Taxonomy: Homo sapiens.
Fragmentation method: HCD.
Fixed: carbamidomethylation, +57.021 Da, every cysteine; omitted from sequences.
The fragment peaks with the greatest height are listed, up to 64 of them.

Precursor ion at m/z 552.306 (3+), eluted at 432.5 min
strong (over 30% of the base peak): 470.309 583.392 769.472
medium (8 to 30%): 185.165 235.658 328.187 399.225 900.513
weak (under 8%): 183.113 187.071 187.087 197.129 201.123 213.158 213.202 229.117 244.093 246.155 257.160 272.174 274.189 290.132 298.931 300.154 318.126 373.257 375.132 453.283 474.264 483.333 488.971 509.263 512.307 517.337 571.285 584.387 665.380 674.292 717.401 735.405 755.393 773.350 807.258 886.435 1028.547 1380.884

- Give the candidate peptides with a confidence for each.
  VLDAIDQMWLPVVR - confident

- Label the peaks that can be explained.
  470.309: y4; 769.472: y6; 583.392: y5; 185.165: a2; 235.658: y4 2+; 900.513: y7; 328.187: b3; 399.225: b4; 300.154: int(LDA); 453.283: y4-NH3; 886.435: b8; 213.158: b2; 373.257: y3; 375.132: int(DQM); 244.093: int(DQ); 197.129: int(PV); 512.307: b5; 755.393: b7; 187.071: int(DA); 257.160: y2-NH3; 318.126: int(MW); 274.189: y2; 229.117: int(LD); 201.123: int(LD-CO); 290.132: int(MW-CO)

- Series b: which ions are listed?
  b2, b3, b4, b5, b7 and b8.

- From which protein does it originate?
  Probable phosphoglycerate mutase 4 (PGAM4, Q8N0Y7), residues 70 to 83; number of other genes with the same peptide: 1.

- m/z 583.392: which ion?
  The ion observed at m/z 583.392 is y5. It represents the last 5 residues (LPVVR), charge 1+.

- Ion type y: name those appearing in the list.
  y2, y3, y4, y5, y6 and y7.